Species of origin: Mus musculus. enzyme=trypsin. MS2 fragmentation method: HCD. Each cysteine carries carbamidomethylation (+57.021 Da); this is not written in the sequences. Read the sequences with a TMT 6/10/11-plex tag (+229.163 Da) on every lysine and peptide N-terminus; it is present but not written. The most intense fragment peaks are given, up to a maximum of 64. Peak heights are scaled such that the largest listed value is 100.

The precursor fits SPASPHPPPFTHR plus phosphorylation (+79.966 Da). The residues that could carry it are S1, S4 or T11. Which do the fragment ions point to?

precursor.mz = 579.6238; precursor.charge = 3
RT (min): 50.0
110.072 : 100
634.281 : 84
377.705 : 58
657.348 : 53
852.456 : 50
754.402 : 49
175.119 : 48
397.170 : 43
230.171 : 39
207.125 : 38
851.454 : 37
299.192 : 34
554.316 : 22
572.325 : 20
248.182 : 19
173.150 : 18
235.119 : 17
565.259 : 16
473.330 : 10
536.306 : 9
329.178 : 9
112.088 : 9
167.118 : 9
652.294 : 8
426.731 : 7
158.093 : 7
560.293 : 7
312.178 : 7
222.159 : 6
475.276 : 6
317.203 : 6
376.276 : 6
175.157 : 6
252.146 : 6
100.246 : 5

S1 carries the modification: S(ph)PASPHPPPFTHR. Modification at S1 explains b(1)+ at 397.170 and b(3)+ at 565.259; modification at S4 does not. Looking at y(6)++ at 377.705, y(5)+ at 657.348 and y(6)+ at 754.402, the match is with S1, not with T11.

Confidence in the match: very high
Annotation:
mz,ion
175.119,y(1)+ +R
312.178,y(2)+ +H
560.293,y(4)+ +FT
657.348,y(5)+ +P
329.178,y(5)++
754.402,y(6)+ +P
377.705,y(6)++
851.454,y(7)+ +P
397.170,b(1)+ +S(ph)
565.259,b(3)+ +PA
652.294,b(4)+ +S
158.093,y(1)-NH3+
554.316,b(4)-H3PO4+
634.281,b(4)-H2O+
207.125,PH-CO internal
235.119,PH internal
110.072,Imm-H
112.088,Imm-R-NH3
230.171,tag ion